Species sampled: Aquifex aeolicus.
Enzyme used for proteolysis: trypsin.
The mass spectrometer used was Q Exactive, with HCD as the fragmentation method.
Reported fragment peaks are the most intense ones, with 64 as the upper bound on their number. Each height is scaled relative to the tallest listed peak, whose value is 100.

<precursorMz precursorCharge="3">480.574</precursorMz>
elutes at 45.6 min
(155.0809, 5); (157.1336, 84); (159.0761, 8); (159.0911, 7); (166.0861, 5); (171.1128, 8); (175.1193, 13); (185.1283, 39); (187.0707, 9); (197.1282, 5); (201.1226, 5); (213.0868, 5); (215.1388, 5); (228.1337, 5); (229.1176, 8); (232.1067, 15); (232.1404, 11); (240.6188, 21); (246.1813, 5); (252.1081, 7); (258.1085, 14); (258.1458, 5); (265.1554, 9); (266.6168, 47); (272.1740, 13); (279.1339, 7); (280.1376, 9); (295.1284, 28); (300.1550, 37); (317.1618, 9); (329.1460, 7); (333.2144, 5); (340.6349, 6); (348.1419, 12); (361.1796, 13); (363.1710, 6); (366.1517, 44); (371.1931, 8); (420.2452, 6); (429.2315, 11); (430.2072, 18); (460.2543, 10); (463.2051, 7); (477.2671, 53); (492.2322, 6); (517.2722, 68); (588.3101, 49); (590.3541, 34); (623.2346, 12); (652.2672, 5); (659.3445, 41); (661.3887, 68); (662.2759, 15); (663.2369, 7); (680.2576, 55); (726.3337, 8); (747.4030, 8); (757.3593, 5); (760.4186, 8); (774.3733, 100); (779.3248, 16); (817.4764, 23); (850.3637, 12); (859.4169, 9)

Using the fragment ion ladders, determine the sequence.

In neutral form, the 3+ precursor at m/z 480.574 has a mass of 1438.700 Da.

y ladder (C-terminus first), start = water + proton (19.018):
y2 246.1813: +227.1635 = possibly K + V (order not shown)
y3 333.2144: +87.0331 = S
y4 420.2452: +87.0308 = S
y5 477.2671: +57.0219 = G
y6 590.3541: +113.0870 = L/I
y7 661.3887: +71.0346 = A
y(n) 817.4764: +156.0877 = possibly R, or G + V (order not shown)
Difference between MH+ and the last y ion: 622.23 = residues left unassigned

b ladder as read from the N-terminus, with a proton (1.007) as the base:
b2 252.1081: +251.1008 = possibly H + N (order not shown)
b3 366.1517: +114.0436 = N
b4 463.2051: +97.0534 = P
b5 623.2346: +160.0295 = C(+57.02)
b6 680.2576: +57.0230 = G
b7 779.3248: +99.0672 = V
b8 850.3637: +71.0389 = A

So far the sequence reads [251.1008]NPC(+57.02)GVALGSS[227.1635], with masses in place of the unread parts. L is written for L/I.

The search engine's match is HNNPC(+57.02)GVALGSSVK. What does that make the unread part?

251.1008 = HN (calculated 251.102)
227.1635 = VK (calculated 227.163)
The whole peptide comes to 1438.699 Da, against 1438.700 measured.

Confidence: secure, 99%
Assignments:
661.3887: y7
680.2576: b6
477.2671: y5
366.1517: b3
590.3541: y6
817.4764: y9
779.3248: b7
232.1067: b4 2+
348.1419: b3-H2O
850.3637: b8
623.2346: b5
252.1081: b2
663.2369: b6-NH3
463.2051: b4
340.6349: b6 2+
420.2452: y4
333.2144: y3
228.1337: internal GVA
246.1813: y2
652.2672: a6
258.1458: internal LGS